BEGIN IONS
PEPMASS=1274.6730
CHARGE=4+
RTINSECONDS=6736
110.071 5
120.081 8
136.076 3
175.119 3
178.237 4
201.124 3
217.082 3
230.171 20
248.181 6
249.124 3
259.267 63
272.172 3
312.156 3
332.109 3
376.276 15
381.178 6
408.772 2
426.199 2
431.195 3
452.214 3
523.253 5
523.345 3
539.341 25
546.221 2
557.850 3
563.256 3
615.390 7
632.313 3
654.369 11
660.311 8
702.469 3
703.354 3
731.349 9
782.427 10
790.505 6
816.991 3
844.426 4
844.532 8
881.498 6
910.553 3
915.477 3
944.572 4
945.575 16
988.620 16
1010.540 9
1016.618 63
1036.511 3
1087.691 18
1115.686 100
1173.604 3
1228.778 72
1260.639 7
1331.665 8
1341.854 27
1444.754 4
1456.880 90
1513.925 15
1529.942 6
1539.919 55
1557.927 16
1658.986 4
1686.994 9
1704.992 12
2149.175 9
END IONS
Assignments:
| m/z | ion |
|---|---|
| 376.276 | y(1) +K[TMT6plex] |
| 539.341 | y(2) +Y |
| 654.369 | y(3) +D |
| 782.427 | y(4) +Q |
| 881.498 | y(5) +V |
| 1010.540 | y(6) +E |
| 1173.604 | y(7) +Y |
| 1260.639 | y(8) +S |
| 1331.665 | y(9) +A |
| 1444.754 | y(10) +L |
| 844.532 | b(3) +[TMT6plex]-K[TMT6plex]QE |
| 945.575 | b(4) +T |
| 1016.618 | b(5) +A |
| 1115.686 | b(6) +V |
| 1228.778 | b(7) +L |
| 1341.854 | b(8) +L |
| 1456.880 | b(9) +D |
| 1557.927 | b(10) +T |
| 1704.992 | b(11) +F |
| 2149.175 | b(15) |
| 1539.919 | b(10)-18 |
| 1686.994 | b(11)-18 |
| 988.620 | a(5) |
| 1087.691 | a(6) |
| 1529.942 | a(10) |
| 201.124 | int(IS) |
| 217.082 | int(DT) |
| 249.124 | int(TF) |
| 312.156 | int(DVP) |
| 332.109 | int(SED) |
| 381.178 | int(PPAD) |
| 426.199 | int(PADAA) |
| 452.214 | int(PPADA) |
| 523.253 | int(PPADAA) |
| 563.256 | int(PADAAH) |
| 110.071 | imm H |
| 120.081 | imm F |
| 136.076 | imm Y |
| 230.171 | tag ion |
Interpretation: [TMT6plex]-K[TMT6plex]QETAVLLDTFISEDVPPADAAHALAESC[Carbamidomethyl]LLASYEVQDYK[TMT6plex]
ID confidence: 0.90
Runners-up: none close
Mods: a TMT 6/10/11-plex tag on the N-terminus, a TMT 6/10/11-plex tag on K1, carbamidomethylation on C29 and a TMT 6/10/11-plex tag on K40; Chemical formula: C219[13C]12H363N50[15N]3O73S; Intensity explained: 80%; Bonds covered: 20 of 39; Protein: Probable cytosol aminopeptidase (pepA, O32106); Protein positions: 101-140; Residues whose order the peaks leave open: K1-E3, I12-D15, V16-L30

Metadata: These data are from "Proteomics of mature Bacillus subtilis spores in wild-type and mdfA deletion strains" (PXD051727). Species of origin: Bacillus subtilis PY79. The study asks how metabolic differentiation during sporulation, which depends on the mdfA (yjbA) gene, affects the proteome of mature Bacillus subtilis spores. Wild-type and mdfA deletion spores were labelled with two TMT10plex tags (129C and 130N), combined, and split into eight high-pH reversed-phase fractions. Recorded for this sample: strain: PY79; material: mature spores; extract: high pH reversed-phase peptide fraction; fraction: 5. Proteolytic enzyme: trypsin. Measurements were performed with Orbitrap Fusion as the instrument.